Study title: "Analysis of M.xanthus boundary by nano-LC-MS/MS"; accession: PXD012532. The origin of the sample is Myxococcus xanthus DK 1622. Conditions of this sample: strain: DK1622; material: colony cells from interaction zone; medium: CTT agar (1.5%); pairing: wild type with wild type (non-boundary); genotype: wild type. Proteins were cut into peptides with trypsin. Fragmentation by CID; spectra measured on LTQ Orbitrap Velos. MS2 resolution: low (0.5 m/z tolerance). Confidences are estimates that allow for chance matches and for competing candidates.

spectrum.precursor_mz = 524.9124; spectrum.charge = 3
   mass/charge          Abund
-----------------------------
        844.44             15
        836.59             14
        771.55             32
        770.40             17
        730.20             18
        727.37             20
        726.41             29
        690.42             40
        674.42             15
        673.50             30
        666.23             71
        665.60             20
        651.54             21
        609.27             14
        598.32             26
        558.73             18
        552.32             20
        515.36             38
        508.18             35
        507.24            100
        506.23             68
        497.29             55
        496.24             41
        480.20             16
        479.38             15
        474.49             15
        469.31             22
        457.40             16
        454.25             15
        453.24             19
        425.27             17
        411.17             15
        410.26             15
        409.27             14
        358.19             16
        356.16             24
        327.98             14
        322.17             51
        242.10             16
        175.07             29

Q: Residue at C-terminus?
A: H, histidine.

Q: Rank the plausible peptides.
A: LDDISQDGMELISH, probability 99%

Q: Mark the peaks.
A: 356.16 is y3+; 457.40 is b4+; 469.31 is y4+; 479.38 is b9-H2O++; 515.36 is y9++; 558.73 is y10++; 598.32 is y5+; 609.27 is b11++; 666.23 is b12++; 730.20 is y13++; 844.44 is b8+

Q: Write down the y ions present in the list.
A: y3, y4, y5, y9, y10 and y13.

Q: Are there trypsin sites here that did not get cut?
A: No, none.

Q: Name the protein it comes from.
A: Probable transaldolase (tal, Q1CZW4), residues 133 to 146.